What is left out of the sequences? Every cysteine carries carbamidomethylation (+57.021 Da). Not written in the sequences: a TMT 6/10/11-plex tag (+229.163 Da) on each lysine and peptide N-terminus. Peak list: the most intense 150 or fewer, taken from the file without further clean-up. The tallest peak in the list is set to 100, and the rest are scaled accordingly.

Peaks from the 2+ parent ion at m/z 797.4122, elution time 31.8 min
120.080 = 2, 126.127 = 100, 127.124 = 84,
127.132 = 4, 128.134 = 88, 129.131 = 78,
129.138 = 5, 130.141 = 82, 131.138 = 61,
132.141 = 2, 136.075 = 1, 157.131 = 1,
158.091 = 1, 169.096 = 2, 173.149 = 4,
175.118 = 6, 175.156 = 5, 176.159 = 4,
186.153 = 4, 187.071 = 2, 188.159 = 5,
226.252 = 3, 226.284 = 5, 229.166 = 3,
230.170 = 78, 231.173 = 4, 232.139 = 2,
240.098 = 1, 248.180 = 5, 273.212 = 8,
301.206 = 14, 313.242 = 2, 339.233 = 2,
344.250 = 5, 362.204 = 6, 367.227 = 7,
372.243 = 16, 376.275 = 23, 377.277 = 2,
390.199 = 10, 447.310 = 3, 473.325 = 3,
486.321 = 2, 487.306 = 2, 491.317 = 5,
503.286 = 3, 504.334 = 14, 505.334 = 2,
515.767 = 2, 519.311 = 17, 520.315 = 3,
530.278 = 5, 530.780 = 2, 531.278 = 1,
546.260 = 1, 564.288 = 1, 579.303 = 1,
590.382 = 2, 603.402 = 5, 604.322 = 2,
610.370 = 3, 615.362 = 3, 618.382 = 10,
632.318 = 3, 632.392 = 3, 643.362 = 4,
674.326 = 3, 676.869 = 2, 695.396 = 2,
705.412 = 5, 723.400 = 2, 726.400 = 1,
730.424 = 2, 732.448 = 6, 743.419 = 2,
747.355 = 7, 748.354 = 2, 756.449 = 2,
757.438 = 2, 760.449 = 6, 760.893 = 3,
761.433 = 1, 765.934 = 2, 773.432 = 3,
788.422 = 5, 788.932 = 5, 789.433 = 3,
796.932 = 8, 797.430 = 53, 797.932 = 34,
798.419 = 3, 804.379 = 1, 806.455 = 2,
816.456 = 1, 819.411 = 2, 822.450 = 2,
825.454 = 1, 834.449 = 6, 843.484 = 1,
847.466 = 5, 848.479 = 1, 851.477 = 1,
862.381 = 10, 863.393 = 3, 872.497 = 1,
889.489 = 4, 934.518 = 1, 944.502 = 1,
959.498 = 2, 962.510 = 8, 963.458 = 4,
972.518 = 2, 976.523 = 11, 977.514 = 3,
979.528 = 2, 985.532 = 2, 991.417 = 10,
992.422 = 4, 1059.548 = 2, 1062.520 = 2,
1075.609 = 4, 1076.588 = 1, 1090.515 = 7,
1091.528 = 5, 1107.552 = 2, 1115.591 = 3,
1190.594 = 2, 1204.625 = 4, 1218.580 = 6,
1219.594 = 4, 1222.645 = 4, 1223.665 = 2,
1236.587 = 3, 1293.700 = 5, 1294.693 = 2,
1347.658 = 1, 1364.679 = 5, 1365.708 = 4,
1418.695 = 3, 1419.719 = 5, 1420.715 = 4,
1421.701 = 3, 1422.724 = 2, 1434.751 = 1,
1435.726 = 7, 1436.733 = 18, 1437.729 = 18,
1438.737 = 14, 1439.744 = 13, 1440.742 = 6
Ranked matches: {"CLEDDEVQK": "secure"}
Modifications: only the fixed ones; Formula: C61[13C]8H114N14[15N]2O24S; Error: -1.5 ppm; Matched intensity: 57%; Backbone bonds with an ion: 8 of 8; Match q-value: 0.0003; Source protein: Claudin-1 (CLDN1, O95832); Location: 107-115; Protein's organism: Homo sapiens
Matched peaks: tag reporter at 126.127, tag reporter at 127.124, tag reporter at 127.132, tag reporter at 128.134, tag reporter at 129.131, tag reporter at 129.138, tag reporter at 130.141, tag reporter at 131.138, tag reporter isotope at 132.141, whole tag at 230.170, whole tag isotope at 231.173, a(1) at 362.204, y(1) at 376.275, y(1) isotope at 377.277, b(1) at 390.199, y(2)-H2O at 486.321, y(2)-NH3 at 487.306, b(2) at 503.286, y(2) at 504.334, y(2) isotope at 505.334, y(3) at 603.402, a(3) at 604.322, b(3) at 632.318, y(4) at 732.448, b(4) at 747.355, b(4) isotope at 748.354, y(5) at 847.466, b(5) at 862.381, y(6)-H2O at 944.502, y(6) at 962.510, b(6) at 991.417, b(6) isotope at 992.422, y(8) at 1204.625

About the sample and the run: The sample analysed here came from Homo sapiens. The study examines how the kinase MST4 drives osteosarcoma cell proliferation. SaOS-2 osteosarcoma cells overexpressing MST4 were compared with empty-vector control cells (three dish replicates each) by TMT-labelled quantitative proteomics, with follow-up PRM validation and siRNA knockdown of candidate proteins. Sample details: strain: SaOS-2; material: osteosarcoma cells; tmt mix: MST4 overexpression and empty vector control, three replicates each. Digestion of the proteins employed trypsin. The instrument was Orbitrap Fusion, and the fragmentation method was HCD.